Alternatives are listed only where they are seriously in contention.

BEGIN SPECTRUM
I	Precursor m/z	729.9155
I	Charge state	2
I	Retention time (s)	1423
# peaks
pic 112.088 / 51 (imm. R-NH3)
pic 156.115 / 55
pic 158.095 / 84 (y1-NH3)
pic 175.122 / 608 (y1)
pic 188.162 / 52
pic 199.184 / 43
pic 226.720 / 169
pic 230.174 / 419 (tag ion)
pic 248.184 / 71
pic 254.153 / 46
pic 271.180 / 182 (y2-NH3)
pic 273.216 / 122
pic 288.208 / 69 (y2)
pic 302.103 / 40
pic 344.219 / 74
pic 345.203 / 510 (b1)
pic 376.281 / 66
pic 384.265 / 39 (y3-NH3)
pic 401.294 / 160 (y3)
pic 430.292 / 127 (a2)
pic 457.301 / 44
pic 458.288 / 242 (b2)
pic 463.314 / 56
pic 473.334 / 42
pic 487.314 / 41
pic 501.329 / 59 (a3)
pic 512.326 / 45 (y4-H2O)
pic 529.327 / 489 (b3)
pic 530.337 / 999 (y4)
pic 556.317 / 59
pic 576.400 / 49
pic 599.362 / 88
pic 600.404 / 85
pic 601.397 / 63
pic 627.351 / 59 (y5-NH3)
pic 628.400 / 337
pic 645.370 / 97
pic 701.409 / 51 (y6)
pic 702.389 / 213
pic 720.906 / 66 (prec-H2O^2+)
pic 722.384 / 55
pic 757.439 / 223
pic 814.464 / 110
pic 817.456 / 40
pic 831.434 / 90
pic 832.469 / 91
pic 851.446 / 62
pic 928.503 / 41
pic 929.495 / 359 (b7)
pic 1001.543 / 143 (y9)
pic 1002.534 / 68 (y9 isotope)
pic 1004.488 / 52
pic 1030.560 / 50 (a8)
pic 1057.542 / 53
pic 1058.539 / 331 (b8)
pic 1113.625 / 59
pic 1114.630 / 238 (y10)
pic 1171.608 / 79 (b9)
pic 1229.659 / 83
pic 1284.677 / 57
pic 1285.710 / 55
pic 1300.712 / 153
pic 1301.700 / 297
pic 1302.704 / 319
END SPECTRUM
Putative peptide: [+229.1629]-DLATQGNEIIR (high, 99%)
Modifications: a TMT 6/10/11-plex tag on the N-terminus
Chemical formula: C59[13C]4H108N17[15N]O21
Theoretical neutral mass: 1457.8041 Da
Mass error: +8.5 ppm
Bond coverage: 8 of 10
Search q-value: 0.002
Protein: Ribulose bisphosphate carboxylase large chain (rbcL, A0A8F5V8I7)
Location: 436-446
Protein's organism: Arabidopsis thaliana
Observed mass: 1457.816 Da
Order taken from the database: T4-Q5, G6-N7

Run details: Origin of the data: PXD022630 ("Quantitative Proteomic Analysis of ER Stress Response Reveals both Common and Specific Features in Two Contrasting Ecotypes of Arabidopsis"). Biological source: Arabidopsis thaliana. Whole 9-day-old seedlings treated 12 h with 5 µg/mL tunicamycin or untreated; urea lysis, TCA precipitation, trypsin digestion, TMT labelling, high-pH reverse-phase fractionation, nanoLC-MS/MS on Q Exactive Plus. Sample details: material: whole seedlings. Proteolysis was carried out with trypsin. How were the ions fragmented? By HCD.